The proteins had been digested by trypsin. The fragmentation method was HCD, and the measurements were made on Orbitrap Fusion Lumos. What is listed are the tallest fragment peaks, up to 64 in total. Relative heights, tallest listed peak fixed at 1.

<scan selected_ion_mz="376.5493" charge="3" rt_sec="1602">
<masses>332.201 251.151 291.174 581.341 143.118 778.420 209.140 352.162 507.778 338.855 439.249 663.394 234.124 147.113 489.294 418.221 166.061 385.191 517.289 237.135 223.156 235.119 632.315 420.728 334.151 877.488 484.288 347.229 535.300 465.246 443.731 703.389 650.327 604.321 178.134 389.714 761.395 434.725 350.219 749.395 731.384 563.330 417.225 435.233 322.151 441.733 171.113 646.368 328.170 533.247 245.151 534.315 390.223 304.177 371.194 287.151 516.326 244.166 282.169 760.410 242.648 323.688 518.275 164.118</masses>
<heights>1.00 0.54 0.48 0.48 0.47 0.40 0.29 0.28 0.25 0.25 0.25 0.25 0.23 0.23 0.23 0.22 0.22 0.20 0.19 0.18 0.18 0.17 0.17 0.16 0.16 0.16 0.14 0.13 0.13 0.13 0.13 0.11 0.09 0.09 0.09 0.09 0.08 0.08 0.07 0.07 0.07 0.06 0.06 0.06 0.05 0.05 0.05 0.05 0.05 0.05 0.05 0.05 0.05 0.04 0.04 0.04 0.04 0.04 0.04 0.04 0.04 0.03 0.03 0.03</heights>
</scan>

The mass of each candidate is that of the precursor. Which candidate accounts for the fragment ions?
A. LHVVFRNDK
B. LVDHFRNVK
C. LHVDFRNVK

C

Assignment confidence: very high, 99%
Identified fragments:
147.113,y1
223.156,a2
251.151,b2
323.688,y5-NH3^2+
332.201,y5^2+
338.855,y8^3+
350.219,b3
352.162,internal HVD
389.714,y6^2+
418.221,internal FRN
439.249,y7^2+
441.733,b7^2+
465.246,b4
507.778,y8^2+
516.326,y4
517.289,internal FRNV
518.275,internal VDFR
533.247,internal DFRN
646.368,y5-NH3
663.394,y5
760.410,y6-H2O
761.395,y6-NH3
778.420,y6
877.488,y7